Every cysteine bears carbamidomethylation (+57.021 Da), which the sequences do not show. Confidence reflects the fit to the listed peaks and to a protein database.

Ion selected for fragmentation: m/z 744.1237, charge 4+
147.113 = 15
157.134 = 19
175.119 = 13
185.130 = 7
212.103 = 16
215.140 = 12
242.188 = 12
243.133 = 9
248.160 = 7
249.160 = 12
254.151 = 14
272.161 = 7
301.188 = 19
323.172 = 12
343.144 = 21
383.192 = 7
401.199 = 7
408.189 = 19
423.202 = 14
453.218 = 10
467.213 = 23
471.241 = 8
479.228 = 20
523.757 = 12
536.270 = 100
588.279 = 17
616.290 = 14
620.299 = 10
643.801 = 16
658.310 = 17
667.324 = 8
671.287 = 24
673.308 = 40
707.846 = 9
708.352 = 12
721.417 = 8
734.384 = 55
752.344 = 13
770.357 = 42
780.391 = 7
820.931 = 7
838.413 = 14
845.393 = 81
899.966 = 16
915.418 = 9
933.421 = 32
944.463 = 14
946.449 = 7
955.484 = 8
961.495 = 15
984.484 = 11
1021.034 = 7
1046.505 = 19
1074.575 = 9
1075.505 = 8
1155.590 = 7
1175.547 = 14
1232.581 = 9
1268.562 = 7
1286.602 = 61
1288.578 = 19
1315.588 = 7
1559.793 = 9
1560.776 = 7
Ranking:
1) ALN(-nh3)DHHVYLEGTLLKPNMVTAGHACTK: favoured
Neutral mass: 2972.466 Da
Peak identities:
147.113 y(1)
157.134 a(2)
185.130 b(2)
212.103 internal PN
215.140 internal TL
242.188 internal LK
243.133 internal LE
248.160 y(2)
254.151 a(3)
272.161 internal GTL
343.144 internal PNM
408.189 y(3)
423.202 y(8)²⁺
467.213 b(8)²⁺
471.241 internal KPNM
479.228 y(4)
523.757 b(9)²⁺
588.279 b(10)²⁺
616.290 y(5)
643.801 y(12)²⁺
658.310 b(12)-H2O²⁺
667.324 b(12)²⁺
671.287 b(6)
673.308 y(6)
707.846 y(13)²⁺
708.352 y(13)²⁺ 13C
752.344 b(7)-H2O
770.357 b(7)
780.391 b(14)²⁺
820.931 y(15)²⁺
845.393 y(8)
899.966 y(17)²⁺
915.418 b(8)-H2O
933.421 b(8)
944.463 y(9)
955.484 y(18)-H2O²⁺
1021.034 y(19)²⁺
1046.505 b(9)
1075.505 y(10)
1175.547 b(10)
1232.581 b(11)
1286.602 y(12)
1315.588 b(12)-H2O
1559.793 b(14)

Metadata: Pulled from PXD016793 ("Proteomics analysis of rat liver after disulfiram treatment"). The material is from Rattus norvegicus. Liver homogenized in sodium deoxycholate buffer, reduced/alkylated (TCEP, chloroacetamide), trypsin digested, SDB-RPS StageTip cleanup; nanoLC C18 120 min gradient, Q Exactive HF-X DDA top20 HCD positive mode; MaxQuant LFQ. The sample: strain: Sprague-Dawley; material: liver; treatment: none (standard diet alone); dose: 0 mg/kg body weight; medium: standard diet; time: 12 weeks. Protease: trypsin. The fragments were produced by HCD.